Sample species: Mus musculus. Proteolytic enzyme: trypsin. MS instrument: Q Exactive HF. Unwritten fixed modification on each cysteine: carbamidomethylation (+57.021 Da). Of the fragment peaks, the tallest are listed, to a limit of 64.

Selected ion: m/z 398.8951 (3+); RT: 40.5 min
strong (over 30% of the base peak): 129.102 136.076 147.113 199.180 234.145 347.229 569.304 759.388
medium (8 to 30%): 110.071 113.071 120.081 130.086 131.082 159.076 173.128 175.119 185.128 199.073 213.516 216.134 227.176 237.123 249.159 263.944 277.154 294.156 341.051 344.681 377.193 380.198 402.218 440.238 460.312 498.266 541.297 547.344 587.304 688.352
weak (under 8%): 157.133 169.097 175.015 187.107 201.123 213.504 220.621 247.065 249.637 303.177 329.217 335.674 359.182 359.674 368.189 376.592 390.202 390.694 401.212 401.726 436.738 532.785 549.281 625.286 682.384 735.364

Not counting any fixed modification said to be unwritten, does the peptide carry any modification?
No, nothing to report.

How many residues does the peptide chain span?
A total of 10 residues.

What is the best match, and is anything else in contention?
IKEYNSLLSK
Estimated probability: 0.99

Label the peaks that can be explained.
mz,ion
129.10,y1-H2O
130.09,y1-NH3
136.08,imm(Y)
147.11,y1
216.13,y2-H2O
234.15,y2
329.22,y3-H2O
347.23,y3
359.18,b6-H2O^2+
359.67,b6-NH3^2+
368.19,b6^2+
460.31,y4
532.79,y9-NH3^2+
541.30,y9^2+
547.34,y5
735.36,b6
Probable second peptide in the scan: GTYLATFHQR (3+), giving b2 159.08, y1 175.12, y2 303.18, y3 440.24, y4 587.30, y5 688.35, y6 759.39